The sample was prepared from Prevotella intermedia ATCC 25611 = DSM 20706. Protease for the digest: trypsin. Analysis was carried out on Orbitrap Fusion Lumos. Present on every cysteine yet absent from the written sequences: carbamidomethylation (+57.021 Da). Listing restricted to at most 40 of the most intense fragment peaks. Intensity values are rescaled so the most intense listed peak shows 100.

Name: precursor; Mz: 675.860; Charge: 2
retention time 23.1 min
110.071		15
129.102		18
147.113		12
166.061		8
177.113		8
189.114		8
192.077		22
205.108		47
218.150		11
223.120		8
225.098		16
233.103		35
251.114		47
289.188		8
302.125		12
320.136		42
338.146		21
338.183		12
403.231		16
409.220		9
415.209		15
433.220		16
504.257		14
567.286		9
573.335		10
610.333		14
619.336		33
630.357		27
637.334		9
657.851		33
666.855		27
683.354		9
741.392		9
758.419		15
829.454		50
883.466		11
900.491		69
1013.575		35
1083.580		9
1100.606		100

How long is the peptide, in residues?
Peptide length = 14 residues.

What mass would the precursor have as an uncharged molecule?
1349.705 Da, the result of (m/z minus 1.00728) times 2.

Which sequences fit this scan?
(ac)-AHSIAAQGGINAAK, highly likely

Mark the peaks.
110.071 (imm H), 129.102 (y1-H2O), 147.113 (y1), 218.150 (y2), 223.120 (a2), 225.098 (int(HS)), 233.103 (b2-H2O), 251.114 (b2), 289.188 (y3), 320.136 (b3-H2O), 338.146 (b3), 338.183 (int(HSI)), 403.231 (y4), 409.220 (int(HSIA)), 433.220 (b4-H2O), 504.257 (b5-H2O), 567.286 (b12^2+), 573.335 (y6), 610.333 (y13-H2O^2+), 619.336 (y13^2+), 630.357 (y7), 666.855 (prec-H2O^2+), 741.392 (y8-NH3), 758.419 (y8), 829.454 (y9), 883.466 (y10-NH3), 900.491 (y10), 1013.575 (y11), 1083.580 (y12-NH3), 1100.606 (y12)

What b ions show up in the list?
b2, b3 and b12.

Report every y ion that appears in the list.
y1, y2, y3, y4, y6, y7, y8, y9, y10, y11, y12 and y13.

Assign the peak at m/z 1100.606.
The m/z 1100.606 peak is y12, meaning the last 12 residues (SIAAQGGINAAK), charge 1+.

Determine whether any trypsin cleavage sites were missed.
Zero.